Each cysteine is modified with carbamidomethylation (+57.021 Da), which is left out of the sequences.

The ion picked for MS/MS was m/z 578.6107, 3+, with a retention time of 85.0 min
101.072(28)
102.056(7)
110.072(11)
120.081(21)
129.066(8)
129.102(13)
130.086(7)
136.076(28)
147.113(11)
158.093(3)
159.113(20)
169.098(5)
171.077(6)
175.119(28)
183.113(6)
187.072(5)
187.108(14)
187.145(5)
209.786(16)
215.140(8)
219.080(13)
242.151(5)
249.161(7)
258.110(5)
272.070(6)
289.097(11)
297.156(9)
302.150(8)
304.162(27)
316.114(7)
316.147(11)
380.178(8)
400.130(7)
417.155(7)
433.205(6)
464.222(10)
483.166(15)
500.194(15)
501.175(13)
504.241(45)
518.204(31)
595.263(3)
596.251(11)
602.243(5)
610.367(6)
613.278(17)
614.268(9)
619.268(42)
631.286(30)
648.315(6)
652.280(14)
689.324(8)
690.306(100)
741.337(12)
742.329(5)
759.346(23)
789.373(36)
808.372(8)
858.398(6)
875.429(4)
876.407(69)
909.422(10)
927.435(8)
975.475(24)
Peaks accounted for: y1 at 175.119 | y2 at 304.162 | y3 at 433.205 | y4 at 504.241 | y5 at 619.268 | y6 at 690.306 | y7 at 789.373 | y8 at 876.407 | y9 at 975.475 | b2 at 289.097 | b3 at 417.155 | b4 at 518.204 | b5 at 631.286 | b6 at 759.346 | y1-NH3 at 158.093 | y5-NH3 at 602.243 | b2-NH3 at 272.070 | b3-NH3 at 400.130 | b4-H2O at 500.194 | b4-NH3 at 501.175 | b5-H2O at 613.278 | b6-H2O at 741.337 | b8-H2O at 927.435 | a1 at 101.072 | int. VS-CO at 159.113 | int. VS-H2O at 169.098 | int. AD at 187.072 | int. VS at 187.108 | int. TL-CO at 187.145 | int. TL at 215.140 | int. LQ at 242.151 | int. ADA at 258.110 | int. DAE at 316.114 | immonium E at 102.056
Call: QCQTLQVSVADAEQ(+0.98)R (almost certain, 99%)
Modifications: deamidation on Q14
Elemental formula: C69H116N22O28S
Calculated monoisotopic mass: 1732.8050 Da
Error: +3.0 ppm
Protein match: Keratin, type II cytoskeletal 4 (KRT4, P19013)
Protein's organism: Homo sapiens

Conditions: Sample origin: Homo sapiens. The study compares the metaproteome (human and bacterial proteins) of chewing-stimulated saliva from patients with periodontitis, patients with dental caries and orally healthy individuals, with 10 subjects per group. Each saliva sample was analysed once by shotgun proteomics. Sample conditions: material: stimulated saliva; extract: LysC and trypsin digest; method: nano-LC C18 reversed phase, Q Exactive HF, top12 DDA HCD. Proteolysis was carried out with trypsin. Fragmentation was carried out by HCD.